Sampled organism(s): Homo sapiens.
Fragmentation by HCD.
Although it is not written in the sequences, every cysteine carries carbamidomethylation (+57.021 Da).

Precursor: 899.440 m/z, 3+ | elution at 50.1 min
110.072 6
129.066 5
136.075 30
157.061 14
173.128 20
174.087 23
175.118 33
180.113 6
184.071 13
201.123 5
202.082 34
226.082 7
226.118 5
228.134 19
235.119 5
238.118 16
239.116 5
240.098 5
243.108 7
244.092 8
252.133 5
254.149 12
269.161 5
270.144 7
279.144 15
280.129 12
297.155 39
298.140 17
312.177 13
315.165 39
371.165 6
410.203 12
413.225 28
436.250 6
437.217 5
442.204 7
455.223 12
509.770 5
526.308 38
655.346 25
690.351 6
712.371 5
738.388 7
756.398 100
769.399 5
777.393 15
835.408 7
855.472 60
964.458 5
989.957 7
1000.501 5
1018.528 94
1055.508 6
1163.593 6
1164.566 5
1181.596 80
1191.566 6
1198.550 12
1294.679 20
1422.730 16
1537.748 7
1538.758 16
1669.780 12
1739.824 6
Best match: NSIGTINQQAMDQLYYVTELTHR as its M+1 isotope
Chance of being right: 0.80
Runners-up: NSIGTINQQAMDQ[Deamidated]LYYVTELTHR - 0.05
Taxon: Homo sapiens | Precursor neutral mass: 2695.298 Da (M+1 peak)
Fragment ions under the best match: 110.072 imm H | 136.075 imm Y | 173.128 SI-CO internal | 174.087 a2 | 175.118 y1 | 184.071 b2-H2O | 201.123 SI internal | 202.082 b2 | 228.134 IN internal | 239.116 TH internal | 243.108 NQ internal | 244.092 DQ internal | 297.155 b3-H2O | 298.140 b3-NH3 | 312.177 y2 | 315.165 b3 | 371.165 NQQ internal | 413.225 y3 | 442.204 NQQA internal | 455.223 b5-H2O | 509.770 y8++ | 526.308 y4 | 655.346 y5 | 738.388 y6-H2O | 756.398 y6 | 855.472 y7 | 989.957 y16-NH3++ | 1018.528 y8 | 1055.508 y17++ | 1163.593 y9-H2O | 1164.566 y9-NH3 | 1181.596 y9 | 1294.679 y10 | 1422.730 y11 | 1537.748 y12 | 1538.758 y12 isotope | 1739.824 y14